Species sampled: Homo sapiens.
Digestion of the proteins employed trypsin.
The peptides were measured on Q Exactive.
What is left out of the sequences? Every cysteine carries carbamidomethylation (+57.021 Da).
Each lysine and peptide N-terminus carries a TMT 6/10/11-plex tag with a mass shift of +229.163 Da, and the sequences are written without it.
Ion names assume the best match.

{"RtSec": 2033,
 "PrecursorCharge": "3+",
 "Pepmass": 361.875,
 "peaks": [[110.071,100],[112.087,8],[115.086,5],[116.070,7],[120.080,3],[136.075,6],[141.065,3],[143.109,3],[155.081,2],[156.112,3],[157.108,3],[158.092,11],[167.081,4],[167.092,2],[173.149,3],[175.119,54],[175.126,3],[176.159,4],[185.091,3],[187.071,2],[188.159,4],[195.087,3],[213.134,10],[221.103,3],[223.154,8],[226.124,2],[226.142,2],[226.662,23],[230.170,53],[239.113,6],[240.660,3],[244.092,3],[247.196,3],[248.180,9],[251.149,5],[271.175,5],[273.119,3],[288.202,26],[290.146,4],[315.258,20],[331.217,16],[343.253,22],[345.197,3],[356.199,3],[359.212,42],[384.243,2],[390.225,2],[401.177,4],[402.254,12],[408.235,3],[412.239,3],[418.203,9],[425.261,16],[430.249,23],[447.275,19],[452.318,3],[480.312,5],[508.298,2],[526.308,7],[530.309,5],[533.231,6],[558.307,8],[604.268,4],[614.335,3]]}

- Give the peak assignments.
  immonium H = 110.071; y1 = 175.119; whole tag = 230.170; b1 = 359.212; y2 = 288.202; b2 = 430.249; a1 = 331.217; y3 = 425.261; a2 = 402.254; y1-NH3 = 158.092; y3^2+ = 213.134; immonium R-NH3 = 112.087; internal HI-CO = 223.154; b3 = 558.307; y4 = 526.308; internal TH = 239.113; internal HI = 251.149; y2-NH3 = 271.175; a3 = 530.309; internal TH-H2O = 221.103; precursor-NH3^3+ = 356.199; y3-NH3 = 408.235; y1-H2O = 157.108; b2-H2O = 412.239; y4-H2O = 508.298

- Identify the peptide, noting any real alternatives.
  - EAQTHIR: 0.99

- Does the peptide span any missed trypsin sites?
  No missed sites.

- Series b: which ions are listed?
  b1, b2 and b3.

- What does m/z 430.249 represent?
  The peak at m/z 430.249 belongs to b2, i.e. the first 2 residues (EA), charge 1+.